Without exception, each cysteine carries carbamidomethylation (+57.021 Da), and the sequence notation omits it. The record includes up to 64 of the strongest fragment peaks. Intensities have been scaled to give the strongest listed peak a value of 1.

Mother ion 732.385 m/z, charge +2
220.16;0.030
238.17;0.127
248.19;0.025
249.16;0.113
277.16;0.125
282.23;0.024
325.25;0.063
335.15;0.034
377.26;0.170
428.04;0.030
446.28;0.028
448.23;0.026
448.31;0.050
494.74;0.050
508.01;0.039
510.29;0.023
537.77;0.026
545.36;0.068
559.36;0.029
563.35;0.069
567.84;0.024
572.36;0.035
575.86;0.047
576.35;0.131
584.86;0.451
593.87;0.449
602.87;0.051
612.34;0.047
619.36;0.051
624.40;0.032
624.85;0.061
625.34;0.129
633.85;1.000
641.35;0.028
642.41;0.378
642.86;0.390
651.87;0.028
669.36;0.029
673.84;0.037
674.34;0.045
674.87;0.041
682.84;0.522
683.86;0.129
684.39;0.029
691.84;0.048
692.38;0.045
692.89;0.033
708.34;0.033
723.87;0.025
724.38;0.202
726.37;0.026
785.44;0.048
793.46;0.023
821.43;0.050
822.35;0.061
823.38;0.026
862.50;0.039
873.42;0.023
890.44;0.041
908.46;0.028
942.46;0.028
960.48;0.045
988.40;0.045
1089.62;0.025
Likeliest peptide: LYINHT[Phospho]PPPLSK[Label:2H(4)] (confidence 99%)
Chemical formula: C65H99[2H]4N16O20P | Calculated mass: 1462.7523 Da | Explained intensity: 23% | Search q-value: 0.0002 | Source protein: THO complex subunit 2 (THOC2, Q8NI27) | Taxon: Homo sapiens | Residues whose order the peaks leave open: L1-Y2, P9-L10, S11-K12
Assigned peaks: 238.17 is y2, 448.31 is y4, 545.36 is y5, 642.41 is y6, 960.48 is y8, 537.77 is y9++, 277.16 is b2, 641.35 is b5, 822.35 is b6, 220.16 is y2-H2O, 624.40 is y6-H2O, 862.50 is y8-H3PO4, 942.46 is y8-H2O, 1089.62 is y10-H3PO4, 724.38 is b6-H3PO4, 821.43 is b7-H3PO4, 249.16 is a2, 723.87 is prec-NH3++

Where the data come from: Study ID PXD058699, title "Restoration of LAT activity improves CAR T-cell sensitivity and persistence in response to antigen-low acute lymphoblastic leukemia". Species sampled: Homo sapiens. Sample details: strain: Jurkat (CD22BBz CAR clone) co-incubated with NALM6; material: cells; time: 15 min co-incubation; extract: phosphopeptides (TiO2 and Fe-NTA enrichment); fraction: high pH fraction 11. Peptides were produced with trypsin as the protease. Instrument: Q Exactive HF-X; fragmentation: HCD.